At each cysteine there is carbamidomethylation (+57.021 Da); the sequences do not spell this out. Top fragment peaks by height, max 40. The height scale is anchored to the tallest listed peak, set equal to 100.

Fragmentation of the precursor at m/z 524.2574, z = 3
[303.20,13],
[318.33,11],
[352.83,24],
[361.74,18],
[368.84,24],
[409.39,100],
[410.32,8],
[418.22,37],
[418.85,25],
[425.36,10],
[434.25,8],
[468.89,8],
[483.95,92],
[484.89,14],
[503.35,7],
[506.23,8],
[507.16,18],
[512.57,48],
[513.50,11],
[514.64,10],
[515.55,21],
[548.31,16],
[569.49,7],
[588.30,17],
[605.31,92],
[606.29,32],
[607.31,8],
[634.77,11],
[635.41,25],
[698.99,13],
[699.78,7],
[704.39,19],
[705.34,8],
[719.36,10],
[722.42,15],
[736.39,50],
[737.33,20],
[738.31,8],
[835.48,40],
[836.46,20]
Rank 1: HGLQQASIMGNMQR
Estimated confidence: high, 99%
Also possible: -
Formula: C63H107N23O20S2 | Error: -0.0 ppm | Share of listed intensity explained: 84% | Bond coverage: 8 of 13 | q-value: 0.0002 | Organism: Chlamydomonas reinhardtii | Measured neutral mass: 1569.750 Da | Order not shown by the fragments: H1-A6
Peak annotations: b8-H2O++ = 409.39; y5 = 605.31; b9++ = 483.95; y6 = 736.39; b10++ = 512.57; b8 = 835.48; b8++ or b4-H2O = 418.22; y5 M+1 = 606.29; b6 = 635.41; y6++ = 368.84; b7-H2O++ = 352.83; b8 M+1 = 836.46; y6 M+1 = 737.33; b7-H2O = 704.39; b7++ = 361.74; y5-NH3 = 588.30; y4 = 548.31; b7 = 722.42; y2 = 303.20; b13++ = 698.99; b12++ = 634.77; b6++ = 318.33; y6-NH3 = 719.36; y7++ = 425.36; y8++ = 468.89; y3 = 434.25; b11++ = 569.49; b10-H2O++ = 503.35

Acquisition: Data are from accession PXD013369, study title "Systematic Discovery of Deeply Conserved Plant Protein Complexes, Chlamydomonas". Species sampled: Chlamydomonas reinhardtii. Experimental condition: run type: fraction series; strain: UTEX 2337 (cell wall-less); material: whole cells; extract: nuclear extract (CelLytic PN kit); method: size exclusion fractionation (BioSep-SEC-s4000), Orbitrap Fusion; fraction: 27. Digested with trypsin. MS2 resolution: low (0.5 m/z tolerance).